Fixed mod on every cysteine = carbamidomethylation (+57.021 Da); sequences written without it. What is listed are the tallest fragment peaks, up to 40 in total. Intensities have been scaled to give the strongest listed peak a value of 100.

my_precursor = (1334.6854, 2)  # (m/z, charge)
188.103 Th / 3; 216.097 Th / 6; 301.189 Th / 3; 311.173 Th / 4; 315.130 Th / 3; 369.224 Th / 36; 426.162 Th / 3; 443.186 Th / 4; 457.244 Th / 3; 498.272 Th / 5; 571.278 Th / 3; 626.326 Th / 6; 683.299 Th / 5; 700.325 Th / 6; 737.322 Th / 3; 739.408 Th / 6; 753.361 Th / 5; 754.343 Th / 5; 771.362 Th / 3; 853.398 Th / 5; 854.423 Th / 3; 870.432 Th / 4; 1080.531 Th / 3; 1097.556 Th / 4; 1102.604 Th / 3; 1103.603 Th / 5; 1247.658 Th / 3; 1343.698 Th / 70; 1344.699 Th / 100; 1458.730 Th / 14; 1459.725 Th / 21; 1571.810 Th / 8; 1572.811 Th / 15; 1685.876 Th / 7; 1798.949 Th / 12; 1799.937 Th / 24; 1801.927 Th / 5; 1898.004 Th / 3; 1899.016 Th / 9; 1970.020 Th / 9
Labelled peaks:
mz,ion
369.224,y3
498.272,y4
626.326,y5
739.408,y6
1102.604,y9
1343.698,y12
1458.730,y13
1571.810,y14
1798.949,y16
1898.004,y17
216.097,b2
457.244,b4
571.278,b5
700.325,b6
771.362,b7
870.432,b8
1097.556,b10
311.173,b3-H2O
683.299,b6-NH3
753.361,b7-H2O
754.343,b7-NH3
853.398,b8-NH3
1080.531,b10-NH3
188.103,a2
301.189,a3
315.130,internal NEA
443.186,internal QNEA
1344.699,y12+i
1459.725,y13+i
Match: NTIQNEAVNLLDPGSSYLLQEPPR - firm, 99%
Modifications: none | Explained intensity: 80% | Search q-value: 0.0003 | Precursor neutral mass: 2667.356 Da | Specificity: one end was not made by the enzyme | Residues the ladder does not order: N1-T2, I3-Q4, N9-L10, P13-S15, S16-L18, P22-R24

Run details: The sample was prepared from Homo sapiens. Conditions of this sample: strain: HEK293T; material: cells; genotype: overexpression of GFP-USF2; treatment: GFP-Trap pull-down (bait GFP-USF2); extract: GFP-Trap eluate. enzyme=trypsin. Recorded with HCD fragmentation (instrument: Orbitrap Exploris 240).